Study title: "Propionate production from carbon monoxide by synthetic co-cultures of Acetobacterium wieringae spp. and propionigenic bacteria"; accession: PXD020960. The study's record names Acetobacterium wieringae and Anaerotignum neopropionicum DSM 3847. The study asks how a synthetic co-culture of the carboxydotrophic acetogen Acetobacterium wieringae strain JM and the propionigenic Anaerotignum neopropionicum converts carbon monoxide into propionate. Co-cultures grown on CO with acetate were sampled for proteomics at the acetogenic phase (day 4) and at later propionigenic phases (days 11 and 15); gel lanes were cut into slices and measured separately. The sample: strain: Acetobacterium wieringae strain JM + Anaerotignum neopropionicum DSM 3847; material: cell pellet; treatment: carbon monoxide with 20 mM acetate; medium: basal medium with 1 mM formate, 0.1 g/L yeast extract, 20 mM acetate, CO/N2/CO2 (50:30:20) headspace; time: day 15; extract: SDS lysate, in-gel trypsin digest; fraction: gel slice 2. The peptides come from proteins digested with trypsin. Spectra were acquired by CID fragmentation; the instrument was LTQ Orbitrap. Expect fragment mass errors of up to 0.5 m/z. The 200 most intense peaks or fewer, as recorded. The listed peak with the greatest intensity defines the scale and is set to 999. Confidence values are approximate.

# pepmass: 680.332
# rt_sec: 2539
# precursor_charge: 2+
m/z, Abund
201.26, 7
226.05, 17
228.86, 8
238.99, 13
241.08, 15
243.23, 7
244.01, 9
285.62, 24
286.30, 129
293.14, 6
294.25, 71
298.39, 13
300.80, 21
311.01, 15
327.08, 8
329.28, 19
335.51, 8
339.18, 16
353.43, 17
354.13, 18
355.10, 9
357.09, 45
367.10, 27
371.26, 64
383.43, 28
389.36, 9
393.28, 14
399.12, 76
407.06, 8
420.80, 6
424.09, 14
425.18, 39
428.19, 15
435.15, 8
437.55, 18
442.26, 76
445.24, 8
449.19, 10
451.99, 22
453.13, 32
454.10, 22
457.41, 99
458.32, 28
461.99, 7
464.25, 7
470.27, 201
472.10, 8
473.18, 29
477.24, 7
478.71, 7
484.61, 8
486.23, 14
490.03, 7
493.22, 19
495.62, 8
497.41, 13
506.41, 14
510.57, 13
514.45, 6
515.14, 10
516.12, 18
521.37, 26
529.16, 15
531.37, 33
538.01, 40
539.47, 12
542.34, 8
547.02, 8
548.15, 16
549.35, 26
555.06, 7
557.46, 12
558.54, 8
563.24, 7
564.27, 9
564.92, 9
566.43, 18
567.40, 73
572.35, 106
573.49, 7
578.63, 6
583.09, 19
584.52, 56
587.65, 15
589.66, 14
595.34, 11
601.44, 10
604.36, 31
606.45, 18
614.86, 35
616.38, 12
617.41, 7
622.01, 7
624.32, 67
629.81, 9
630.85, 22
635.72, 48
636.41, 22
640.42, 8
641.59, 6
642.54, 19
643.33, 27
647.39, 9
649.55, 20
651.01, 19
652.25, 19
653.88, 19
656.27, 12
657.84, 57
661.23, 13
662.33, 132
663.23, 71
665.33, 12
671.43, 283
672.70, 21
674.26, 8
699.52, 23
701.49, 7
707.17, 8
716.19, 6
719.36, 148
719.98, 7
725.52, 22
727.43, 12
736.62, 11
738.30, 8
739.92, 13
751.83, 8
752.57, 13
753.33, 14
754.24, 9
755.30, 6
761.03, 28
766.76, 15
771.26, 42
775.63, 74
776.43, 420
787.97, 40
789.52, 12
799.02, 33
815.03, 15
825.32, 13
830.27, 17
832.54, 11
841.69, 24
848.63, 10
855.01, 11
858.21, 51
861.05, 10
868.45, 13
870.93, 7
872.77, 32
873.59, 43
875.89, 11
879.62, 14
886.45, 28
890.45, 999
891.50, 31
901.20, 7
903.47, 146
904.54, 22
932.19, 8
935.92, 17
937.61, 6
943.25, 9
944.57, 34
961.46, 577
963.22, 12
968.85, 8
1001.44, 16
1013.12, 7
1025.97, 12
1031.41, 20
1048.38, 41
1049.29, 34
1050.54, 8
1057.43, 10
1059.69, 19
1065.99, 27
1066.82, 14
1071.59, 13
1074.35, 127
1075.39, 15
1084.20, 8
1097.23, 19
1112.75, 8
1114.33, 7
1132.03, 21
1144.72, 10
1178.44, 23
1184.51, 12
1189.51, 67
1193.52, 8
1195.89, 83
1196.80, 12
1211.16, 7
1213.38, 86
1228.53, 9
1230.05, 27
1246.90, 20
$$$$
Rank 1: LGDLANGFDYFK
ID confidence: very high
Elemental formula: C64H90N14O19; Intensity explained: 52%; Cleavages seen: 9 of 11; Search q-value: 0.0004
Fragment matches: y2 +FK 294.25, y3 +Y 457.41, y4 +D 572.35, y5 +F 719.36, y6 +G 776.43, y7 +N 890.45, y8 +A 961.46, y10 +DL 1189.51, b3 +LGD 286.30, b5 +LA 470.27, b9 903.47, b6-NH3 567.40, b7-NH3 624.32, b9-NH3 886.45, a4 371.26, a5 442.26, p-H2O++ 671.43, y3 isotope 458.32, y4 isotope 573.49, y7 isotope 891.50, b9 isotope 904.54